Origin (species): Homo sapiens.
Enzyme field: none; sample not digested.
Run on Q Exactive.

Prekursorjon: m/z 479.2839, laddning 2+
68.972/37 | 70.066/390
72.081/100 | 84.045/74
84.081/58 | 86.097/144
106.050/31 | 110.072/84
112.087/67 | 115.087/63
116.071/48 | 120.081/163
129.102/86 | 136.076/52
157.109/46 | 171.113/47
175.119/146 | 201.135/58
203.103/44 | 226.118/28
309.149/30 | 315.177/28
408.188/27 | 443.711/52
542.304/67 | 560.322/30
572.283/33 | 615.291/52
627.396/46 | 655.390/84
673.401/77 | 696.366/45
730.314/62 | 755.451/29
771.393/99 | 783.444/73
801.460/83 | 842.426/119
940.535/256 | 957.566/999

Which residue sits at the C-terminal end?
It is arginine (R).

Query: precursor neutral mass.
Neutral mass: 956.553 Da; formula: (m/z − 1.00728) × 2.

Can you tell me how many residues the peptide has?
The peptide is 8 residues long.

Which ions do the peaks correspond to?
imm. Q-NH3 84.045 | imm. L/I 86.097 | imm. R-NH3 112.087 | y1-H2O 157.109 | y1 175.119 | b5 542.304 | y5 560.322 | a6 627.396 | b6 655.390 | y6 673.401 | a7 755.451 | b7 783.444 | y7 801.460 | p 957.566

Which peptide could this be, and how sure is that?
RQLGSLQR
Match probability: 99%

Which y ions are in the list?
y1, y5, y6 and y7.